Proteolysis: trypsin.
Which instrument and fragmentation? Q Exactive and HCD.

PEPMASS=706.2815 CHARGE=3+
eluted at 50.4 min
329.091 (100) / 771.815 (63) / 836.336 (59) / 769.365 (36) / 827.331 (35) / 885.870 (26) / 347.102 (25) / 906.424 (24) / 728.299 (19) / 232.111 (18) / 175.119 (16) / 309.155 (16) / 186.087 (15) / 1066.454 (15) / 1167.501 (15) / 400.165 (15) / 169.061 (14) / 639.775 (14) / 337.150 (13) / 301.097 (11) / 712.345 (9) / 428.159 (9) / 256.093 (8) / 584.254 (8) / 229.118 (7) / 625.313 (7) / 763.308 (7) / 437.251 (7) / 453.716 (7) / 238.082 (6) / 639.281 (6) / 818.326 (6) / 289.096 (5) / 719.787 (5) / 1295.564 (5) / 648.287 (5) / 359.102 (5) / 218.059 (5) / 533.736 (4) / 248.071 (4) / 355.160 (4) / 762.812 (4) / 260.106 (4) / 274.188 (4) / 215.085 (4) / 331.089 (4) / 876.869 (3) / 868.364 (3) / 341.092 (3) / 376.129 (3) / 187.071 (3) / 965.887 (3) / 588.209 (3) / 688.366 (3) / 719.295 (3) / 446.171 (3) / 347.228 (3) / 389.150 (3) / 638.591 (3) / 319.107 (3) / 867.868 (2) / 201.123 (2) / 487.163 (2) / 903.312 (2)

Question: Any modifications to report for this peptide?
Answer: Yes, it is modified: carbamidomethylation on C3, carbamidomethylation on C7 and carbamidomethylation on C10.

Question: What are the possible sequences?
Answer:
1. EGC(+57.02)VESC(+57.02)QTC(+57.02)HGSGMYVR (99%)

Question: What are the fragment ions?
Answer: b2-H2O (169.061), y1 (175.119), b2 (187.071), internal-VE-CO (201.123), internal-GC(+57.02) (218.059), internal-VE (229.118), internal-C(+57.02)V-CO (232.111), internal-SC(+57.02) (248.071), internal-C(+57.02)V (260.106), y2 (274.188), internal-C(+57.02)Q (289.096), a3 (319.107), b3-H2O (329.091), b3 (347.102), internal-SC(+57.02)Q (376.129), internal-C(+57.02)VE (389.150), b4-H2O (428.159), y3 (437.251), b4 (446.171), y8++ (453.716), y9++ (533.736), y10++ (584.254), y5 (625.313), y11-H2O++ (639.281), y11-NH3++ (639.775), y11++ (648.287), y6 (712.345), y12-H2O++ (719.295), y12-NH3++ (719.787), y12++ (728.299), y13-H2O++ (762.812), y13-NH3++ (763.308), y7 (769.365), y13++ (771.815), y14-H2O++ (827.331), y14++ (836.336), y15-H2O++ (876.869), y15++ (885.870), y8 (906.424), y16++ (965.887), y9 (1066.454), y10 (1167.501), y11 (1295.564)

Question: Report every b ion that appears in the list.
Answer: b2, b3 and b4.